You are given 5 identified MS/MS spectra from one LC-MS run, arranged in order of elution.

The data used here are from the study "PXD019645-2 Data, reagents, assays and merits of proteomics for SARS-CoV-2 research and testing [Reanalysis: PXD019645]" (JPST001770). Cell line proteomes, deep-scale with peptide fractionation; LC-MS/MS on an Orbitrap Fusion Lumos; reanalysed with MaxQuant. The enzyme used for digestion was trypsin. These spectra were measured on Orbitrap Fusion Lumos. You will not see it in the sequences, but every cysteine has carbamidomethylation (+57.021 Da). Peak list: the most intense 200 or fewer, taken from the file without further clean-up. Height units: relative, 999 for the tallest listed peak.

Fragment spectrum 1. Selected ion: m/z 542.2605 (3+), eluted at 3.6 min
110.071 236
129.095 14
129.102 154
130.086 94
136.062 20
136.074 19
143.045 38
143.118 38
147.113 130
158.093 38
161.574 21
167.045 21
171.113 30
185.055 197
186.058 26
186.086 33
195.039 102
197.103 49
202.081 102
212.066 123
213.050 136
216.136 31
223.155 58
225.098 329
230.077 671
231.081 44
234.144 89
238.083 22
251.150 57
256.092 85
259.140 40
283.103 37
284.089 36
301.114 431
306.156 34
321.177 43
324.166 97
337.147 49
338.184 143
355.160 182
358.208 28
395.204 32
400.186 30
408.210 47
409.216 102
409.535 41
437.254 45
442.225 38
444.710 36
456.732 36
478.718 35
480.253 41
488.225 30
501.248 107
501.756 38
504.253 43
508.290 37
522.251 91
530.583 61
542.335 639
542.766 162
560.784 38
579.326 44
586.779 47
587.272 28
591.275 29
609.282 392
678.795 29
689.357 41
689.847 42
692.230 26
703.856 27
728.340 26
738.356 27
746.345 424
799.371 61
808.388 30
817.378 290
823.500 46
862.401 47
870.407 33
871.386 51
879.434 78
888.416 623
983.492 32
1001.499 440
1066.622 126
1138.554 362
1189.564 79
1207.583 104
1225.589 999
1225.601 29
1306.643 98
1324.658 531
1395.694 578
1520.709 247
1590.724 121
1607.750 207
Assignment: DNAVSHLAAHSNSSSK
Reliability: 0.99
Annotation: immonium H at 110.071; y1-H2O at 129.102; y1-NH3 at 130.086; AV-CO internal at 143.118; y1 at 147.113; NA-CO internal at 158.093; AV internal at 171.113; NA internal at 186.086; SH-CO internal at 197.103; a2 at 202.081; b2-H2O at 212.066; b2-NH3 at 213.050; y2-H2O at 216.136; HL-CO internal at 223.155; SH internal at 225.098; b2 at 230.077; b2+i at 231.081; y2 at 234.144; HL internal at 251.150; b3-H2O at 283.103; b3-NH3 at 284.089; b3 at 301.114; VSH-H2O internal at 306.156; y3 at 321.177; VSH internal at 324.166; SHL internal at 338.184; AVSH internal at 395.204; b4 at 400.186; y4 at 408.210; SHLA internal at 409.216; y13(3+) at 442.225; y9(2+) at 444.710; y10(2+) at 501.248; y5 at 522.251; y6-H2O at 591.275; y6 at 609.282; y7 at 746.345; y8-H2O at 799.371; b8 at 808.388; y8 at 817.378; b9-NH3 at 862.401; y9-H2O at 870.407; y9-NH3 at 871.386; b9 at 879.434; y9 at 888.416; y10-H2O at 983.492; y10 at 1001.499; y11 at 1138.554; y12-H2O at 1207.583; y12 at 1225.589; y13-H2O at 1306.643; y13 at 1324.658; y14 at 1395.694

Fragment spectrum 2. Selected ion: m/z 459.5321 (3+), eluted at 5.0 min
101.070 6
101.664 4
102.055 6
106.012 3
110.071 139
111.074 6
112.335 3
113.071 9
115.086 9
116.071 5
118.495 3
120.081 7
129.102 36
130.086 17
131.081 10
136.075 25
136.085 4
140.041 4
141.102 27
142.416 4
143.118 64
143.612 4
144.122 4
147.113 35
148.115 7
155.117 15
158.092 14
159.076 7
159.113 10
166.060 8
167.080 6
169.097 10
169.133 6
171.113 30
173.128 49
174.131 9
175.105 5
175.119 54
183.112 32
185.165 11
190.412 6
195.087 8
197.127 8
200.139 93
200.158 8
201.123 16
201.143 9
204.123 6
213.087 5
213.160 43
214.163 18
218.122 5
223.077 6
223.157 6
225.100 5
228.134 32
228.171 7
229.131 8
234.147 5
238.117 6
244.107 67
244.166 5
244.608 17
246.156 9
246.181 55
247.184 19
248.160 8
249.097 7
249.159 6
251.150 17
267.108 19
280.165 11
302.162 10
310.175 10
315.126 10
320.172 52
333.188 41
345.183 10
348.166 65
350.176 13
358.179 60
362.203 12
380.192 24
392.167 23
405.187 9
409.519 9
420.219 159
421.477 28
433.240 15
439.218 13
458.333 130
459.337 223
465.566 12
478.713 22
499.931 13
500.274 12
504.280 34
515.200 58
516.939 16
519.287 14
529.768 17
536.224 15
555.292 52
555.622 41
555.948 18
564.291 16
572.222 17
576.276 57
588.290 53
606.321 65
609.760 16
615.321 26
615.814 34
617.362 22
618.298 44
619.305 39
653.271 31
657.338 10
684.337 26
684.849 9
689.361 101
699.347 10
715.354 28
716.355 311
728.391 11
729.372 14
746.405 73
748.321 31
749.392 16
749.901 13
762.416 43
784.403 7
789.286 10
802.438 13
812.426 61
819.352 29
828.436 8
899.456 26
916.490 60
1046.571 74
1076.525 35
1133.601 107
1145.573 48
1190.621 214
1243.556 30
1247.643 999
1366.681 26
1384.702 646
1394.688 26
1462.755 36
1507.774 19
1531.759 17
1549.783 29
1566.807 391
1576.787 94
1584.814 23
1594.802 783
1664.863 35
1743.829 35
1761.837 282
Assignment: ASFDHACPVCGR
Reliability: 0.90
Annotation: immonium H at 110.071; immonium H+i at 111.074; immonium F at 120.081; a2 at 131.081; y1-NH3 at 158.092; b2 at 159.076; y1 at 175.119; y3 at 392.167; y8(2+) at 478.713; y9(2+) at 536.224; y5 at 588.290; y10(2+) at 609.760; y11(2+) at 653.271; y6 at 748.321; b7 at 789.286; y7 at 819.352

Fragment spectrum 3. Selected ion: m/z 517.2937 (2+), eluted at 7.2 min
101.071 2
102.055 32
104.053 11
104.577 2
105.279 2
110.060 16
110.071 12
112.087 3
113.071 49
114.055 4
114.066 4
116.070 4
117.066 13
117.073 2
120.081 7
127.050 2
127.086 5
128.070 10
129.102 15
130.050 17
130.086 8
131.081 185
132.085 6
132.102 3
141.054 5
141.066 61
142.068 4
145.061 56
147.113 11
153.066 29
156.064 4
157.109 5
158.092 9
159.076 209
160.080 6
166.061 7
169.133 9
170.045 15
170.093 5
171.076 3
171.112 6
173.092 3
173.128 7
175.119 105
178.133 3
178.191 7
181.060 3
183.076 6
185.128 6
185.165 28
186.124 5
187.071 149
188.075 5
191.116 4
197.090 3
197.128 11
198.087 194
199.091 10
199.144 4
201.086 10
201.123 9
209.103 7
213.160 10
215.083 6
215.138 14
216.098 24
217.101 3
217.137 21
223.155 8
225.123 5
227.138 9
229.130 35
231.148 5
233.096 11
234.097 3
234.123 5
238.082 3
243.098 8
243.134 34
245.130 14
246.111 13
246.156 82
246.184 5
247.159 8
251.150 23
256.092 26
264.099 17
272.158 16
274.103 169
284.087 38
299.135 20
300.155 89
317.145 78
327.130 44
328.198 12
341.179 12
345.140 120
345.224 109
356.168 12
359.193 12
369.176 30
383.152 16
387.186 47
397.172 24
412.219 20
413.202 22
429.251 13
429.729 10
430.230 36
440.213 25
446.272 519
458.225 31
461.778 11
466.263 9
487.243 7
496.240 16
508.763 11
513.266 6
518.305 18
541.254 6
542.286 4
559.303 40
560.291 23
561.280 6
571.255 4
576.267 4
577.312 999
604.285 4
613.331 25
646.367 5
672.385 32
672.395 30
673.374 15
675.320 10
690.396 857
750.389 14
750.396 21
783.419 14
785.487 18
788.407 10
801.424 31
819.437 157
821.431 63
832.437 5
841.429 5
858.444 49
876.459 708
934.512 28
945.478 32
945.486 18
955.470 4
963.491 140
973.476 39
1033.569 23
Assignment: VLAHFYGVK
Reliability: 0.90
Annotation: immonium H at 110.071; immonium F at 120.081; y1-H2O at 129.102; y1-NH3 at 130.086; y1 at 147.113; a2 at 185.165; b2 at 213.160; y4-NH3(2+) at 225.123; y2 at 246.184; y4 at 466.263; y5 at 613.331; y6 at 750.396; b7 at 788.407; y7 at 821.431; y8 at 934.512

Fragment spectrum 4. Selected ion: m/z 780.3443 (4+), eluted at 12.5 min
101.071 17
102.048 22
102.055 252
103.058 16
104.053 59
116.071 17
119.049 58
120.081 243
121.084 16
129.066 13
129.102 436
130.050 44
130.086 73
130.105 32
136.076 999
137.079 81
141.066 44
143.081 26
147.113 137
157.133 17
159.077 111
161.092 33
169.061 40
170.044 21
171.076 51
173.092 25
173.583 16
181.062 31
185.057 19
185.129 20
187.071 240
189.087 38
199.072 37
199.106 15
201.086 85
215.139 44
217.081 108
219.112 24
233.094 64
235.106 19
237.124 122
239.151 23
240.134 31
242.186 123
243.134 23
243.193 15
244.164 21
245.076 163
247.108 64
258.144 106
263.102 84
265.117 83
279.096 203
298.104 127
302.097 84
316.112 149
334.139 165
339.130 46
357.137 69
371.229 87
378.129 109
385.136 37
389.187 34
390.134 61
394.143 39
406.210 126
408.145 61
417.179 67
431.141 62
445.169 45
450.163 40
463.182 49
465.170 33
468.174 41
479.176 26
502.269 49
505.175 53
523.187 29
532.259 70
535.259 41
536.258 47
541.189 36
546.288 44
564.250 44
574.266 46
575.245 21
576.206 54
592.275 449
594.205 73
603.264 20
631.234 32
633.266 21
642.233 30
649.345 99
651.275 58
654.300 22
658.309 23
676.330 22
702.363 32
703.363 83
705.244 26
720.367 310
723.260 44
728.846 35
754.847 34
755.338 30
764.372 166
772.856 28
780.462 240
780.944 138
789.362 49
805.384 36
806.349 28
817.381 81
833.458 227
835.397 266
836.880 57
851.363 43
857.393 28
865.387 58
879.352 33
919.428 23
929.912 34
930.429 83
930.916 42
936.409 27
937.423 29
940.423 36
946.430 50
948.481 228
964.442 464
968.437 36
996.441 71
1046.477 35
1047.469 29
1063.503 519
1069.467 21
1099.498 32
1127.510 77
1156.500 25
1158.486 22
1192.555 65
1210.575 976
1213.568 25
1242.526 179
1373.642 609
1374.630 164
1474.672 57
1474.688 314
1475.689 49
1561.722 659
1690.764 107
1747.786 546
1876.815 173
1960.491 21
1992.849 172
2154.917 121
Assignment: LKEMFDAEYDEGESTYFDDLKGEMQK
Reliability: 0.99
Annotation: immonium Q at 101.071; immonium E at 102.055; immonium E+i at 103.058; immonium M at 104.053; immonium F at 120.081; immonium F+i at 121.084; y1-H2O at 129.102; y1-NH3 at 130.086; y1-H2O+i at 130.105; immonium Y at 136.076; immonium Y+i at 137.079; y1 at 147.113; DA-CO internal at 159.077; ST-CO internal at 161.092; ST-H2O internal at 171.076; AE-CO internal at 173.092; DA internal at 187.071; ST internal at 189.087; ES-H2O internal at 199.072; AE internal at 201.086; ES internal at 217.081; FD-CO internal at 235.106; TY-CO internal at 237.124; b2 at 242.186; DE internal at 245.076; TY-H2O internal at 247.108; y2-NH3 at 258.144; FD internal at 263.102; TY internal at 265.117; YD internal at 279.096; DAE-H2O internal at 298.104; DEG internal at 302.097; DAE internal at 316.112; FDA internal at 334.139; b3 at 371.229; FDD internal at 378.129; y3-NH3 at 389.187; MFD internal at 394.143; y3 at 406.210; DEGE internal at 431.141; FDAE internal at 463.182; DAEY internal at 479.176; b4 at 502.269; EMFD internal at 523.187; y9(2+) at 532.259; y4 at 535.259; YFDD internal at 541.189; b9(2+) at 564.250; y5-H2O at 574.266; y5-NH3 at 575.245; y5 at 592.275; b5 at 649.345; y6-H2O at 702.363; y6 at 720.367; y12-H2O(2+) at 728.846; b6 at 764.372; y13-NH3(2+) at 772.856; b7-H2O at 817.381; y7 at 833.458; b7 at 835.397; y14-H2O(2+) at 836.880; y15-H2O(2+) at 865.387; y16-H2O(2+) at 929.912; b8-H2O at 946.430; y8 at 948.481; b8 at 964.442; y17(2+) at 996.441; y9-NH3 at 1046.477; y9 at 1063.503; b9 at 1127.510; y10-H2O at 1192.555; y10 at 1210.575; b10 at 1242.526; y11 at 1373.642; y12 at 1474.688; y12+i at 1475.689; y13 at 1561.722; y14 at 1690.764; y15 at 1747.786; y16 at 1876.815; y18 at 2154.917

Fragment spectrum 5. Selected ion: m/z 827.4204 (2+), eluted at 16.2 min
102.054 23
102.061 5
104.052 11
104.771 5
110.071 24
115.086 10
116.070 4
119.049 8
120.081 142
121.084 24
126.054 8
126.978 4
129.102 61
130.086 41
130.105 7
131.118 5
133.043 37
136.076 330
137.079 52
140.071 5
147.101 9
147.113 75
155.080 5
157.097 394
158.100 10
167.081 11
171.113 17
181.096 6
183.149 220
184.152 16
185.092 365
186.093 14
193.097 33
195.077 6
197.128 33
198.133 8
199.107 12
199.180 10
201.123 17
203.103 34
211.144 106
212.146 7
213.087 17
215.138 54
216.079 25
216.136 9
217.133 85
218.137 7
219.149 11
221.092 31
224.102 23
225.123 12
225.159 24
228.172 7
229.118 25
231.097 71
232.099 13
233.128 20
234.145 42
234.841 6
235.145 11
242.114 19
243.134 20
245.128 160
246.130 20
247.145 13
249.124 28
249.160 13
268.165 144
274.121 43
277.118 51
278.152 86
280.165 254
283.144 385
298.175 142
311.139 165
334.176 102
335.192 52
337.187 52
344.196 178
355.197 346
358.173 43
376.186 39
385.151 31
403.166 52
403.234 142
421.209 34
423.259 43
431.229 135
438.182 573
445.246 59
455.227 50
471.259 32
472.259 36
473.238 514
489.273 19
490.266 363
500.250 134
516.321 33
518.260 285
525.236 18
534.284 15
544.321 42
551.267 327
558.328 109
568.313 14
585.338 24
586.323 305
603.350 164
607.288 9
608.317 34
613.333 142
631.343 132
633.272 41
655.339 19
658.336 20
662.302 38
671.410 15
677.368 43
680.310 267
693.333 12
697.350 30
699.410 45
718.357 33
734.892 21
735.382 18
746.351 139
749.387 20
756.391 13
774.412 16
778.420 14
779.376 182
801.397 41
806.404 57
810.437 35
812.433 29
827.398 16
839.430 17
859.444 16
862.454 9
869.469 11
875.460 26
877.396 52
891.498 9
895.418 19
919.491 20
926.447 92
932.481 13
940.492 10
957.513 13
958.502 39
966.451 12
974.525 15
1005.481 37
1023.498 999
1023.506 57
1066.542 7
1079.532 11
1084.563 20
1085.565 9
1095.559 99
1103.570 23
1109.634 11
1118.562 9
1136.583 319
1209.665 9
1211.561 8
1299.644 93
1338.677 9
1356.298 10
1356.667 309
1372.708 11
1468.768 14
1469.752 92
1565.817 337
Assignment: SPIGYLPFVEICMK
Reliability: 0.99
Annotation: immonium E at 102.054; immonium M at 104.052; immonium F at 120.081; immonium F+i at 121.084; y1-H2O at 129.102; y1-NH3 at 130.086; y1-H2O+i at 130.105; immonium C(cam) at 133.043; immonium Y at 136.076; immonium Y+i at 137.079; y1 at 147.113; a2 at 157.097; a2+i at 158.100; b2-H2O at 167.081; IG internal at 171.113; PI-CO internal at 183.149; PI-CO internal+i at 184.152; b2 at 185.092; b2+i at 186.093; GY-CO internal at 193.097; VE-CO internal at 201.123; PI internal at 211.144; PI internal+i at 212.146; EI-CO internal at 215.138; PF-CO internal at 217.133; PF-CO internal+i at 218.137; FV-CO internal at 219.149; GY internal at 221.092; EI-H2O internal at 225.123; VE internal at 229.118; EI internal at 243.134; PF internal at 245.128; PF internal+i at 246.130; FV internal at 247.145; PIG internal at 268.165; IC internal at 274.121; y2 at 278.152; b3-H2O at 280.165; b3 at 298.175; IGY internal at 334.176; b4-H2O at 337.187; PFV internal at 344.196; b4 at 355.197; FVE-H2O internal at 358.173; FVE internal at 376.186; EIC-H2O internal at 385.151; EIC internal at 403.166; PIGY internal at 431.229; y3 at 438.182; PFVE internal at 473.238; FVEI internal at 489.273; a5 at 490.266; b5-H2O at 500.250; b5 at 518.260; y4 at 551.267; PFVEI internal at 586.323; a6 at 603.350; b6-H2O at 613.333; b6 at 631.343; y5-H2O at 662.302; y5 at 680.310; y12(2+) at 735.382; PFVEIC internal at 746.351; y6 at 779.376; b8 at 875.460; y7 at 926.447; b9 at 974.525; y8-H2O at 1005.481; y8 at 1023.498; b10 at 1103.570; y9-H2O at 1118.562; y9 at 1136.583; y10 at 1299.644; y11 at 1356.667; y12 at 1469.752